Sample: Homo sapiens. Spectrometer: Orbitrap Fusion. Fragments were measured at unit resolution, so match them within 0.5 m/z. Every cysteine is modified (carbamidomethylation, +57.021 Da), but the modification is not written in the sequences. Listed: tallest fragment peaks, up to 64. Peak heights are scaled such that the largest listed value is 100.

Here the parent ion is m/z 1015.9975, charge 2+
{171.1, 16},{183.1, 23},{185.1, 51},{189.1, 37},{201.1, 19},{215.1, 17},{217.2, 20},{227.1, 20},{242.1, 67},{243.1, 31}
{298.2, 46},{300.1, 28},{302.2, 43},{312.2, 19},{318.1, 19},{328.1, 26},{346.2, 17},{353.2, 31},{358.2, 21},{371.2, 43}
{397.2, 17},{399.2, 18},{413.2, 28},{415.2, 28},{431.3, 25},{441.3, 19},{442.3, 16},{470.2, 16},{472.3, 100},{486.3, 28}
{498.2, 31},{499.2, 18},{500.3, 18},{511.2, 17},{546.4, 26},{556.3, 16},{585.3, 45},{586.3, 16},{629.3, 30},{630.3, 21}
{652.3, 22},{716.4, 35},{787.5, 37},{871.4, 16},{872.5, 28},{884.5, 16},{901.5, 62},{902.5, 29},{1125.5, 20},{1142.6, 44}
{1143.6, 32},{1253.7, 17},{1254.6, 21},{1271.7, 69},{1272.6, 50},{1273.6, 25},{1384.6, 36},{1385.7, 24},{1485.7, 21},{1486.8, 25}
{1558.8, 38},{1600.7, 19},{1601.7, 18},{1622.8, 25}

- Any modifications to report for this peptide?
  Yes, the peptide is modified: a heavy SILAC label on K18.

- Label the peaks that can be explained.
  242.1	y2
371.2	y3
472.3	y4
585.3	y5
716.4	y6
787.5	y7
901.5	y8
1142.6	y10
1271.7	y11
1384.6	y12
1485.7	y13
1600.7	y14
189.1	b2
302.2	b3
431.3	b4
546.4	b5
353.2	y3-H2O
884.5	y8-NH3
1125.5	y10-NH3
1253.7	y11-H2O
1254.6	y11-NH3
171.1	b2-H2O
413.2	b4-H2O
629.3	b6-H2O
871.4	b8-H2O
586.3	y5 M+1
902.5	y8 M+1
1143.6	y10 M+1
1272.6	y11 M+1
1385.7	y12 M+1
1601.7	y14 M+1

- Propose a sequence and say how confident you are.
  1. MGLEDTLEQLNAMITESK[Label:13C(6)15N(2)] (0.99)

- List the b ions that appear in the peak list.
  b2, b3, b4 and b5.